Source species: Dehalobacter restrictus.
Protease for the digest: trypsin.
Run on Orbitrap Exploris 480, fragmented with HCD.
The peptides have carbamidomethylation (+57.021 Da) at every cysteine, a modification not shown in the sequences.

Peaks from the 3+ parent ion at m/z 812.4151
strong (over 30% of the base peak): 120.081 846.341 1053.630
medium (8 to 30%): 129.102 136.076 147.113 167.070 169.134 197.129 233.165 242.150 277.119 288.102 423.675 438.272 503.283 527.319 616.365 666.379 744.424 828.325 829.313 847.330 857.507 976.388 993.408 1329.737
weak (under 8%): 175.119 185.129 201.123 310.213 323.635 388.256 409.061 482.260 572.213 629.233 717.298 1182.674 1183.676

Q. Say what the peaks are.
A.
120.081,immonium F
129.102,y1-H2O
147.113,y1
169.134,int PV-CO
197.129,int PV
242.150,int LQ
277.119,int EF
310.213,int PVL
388.256,y3
438.272,int PVLQ
503.283,y4
527.319,y9 2+
572.213,b5-NH3
616.365,y5
629.233,b6-NH3
666.379,int PVLQLD
717.298,b7
744.424,y6
828.325,b8-H2O
829.313,b8-NH3
846.341,b8
857.507,y7
976.388,b9-NH3
993.408,b9
1053.630,y9
1182.674,y10
1183.676,y10 isotope
1329.737,y11

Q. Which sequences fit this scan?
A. QAM[Oxidation]NQGAEFIFEPVLQLDLQK, probability 99%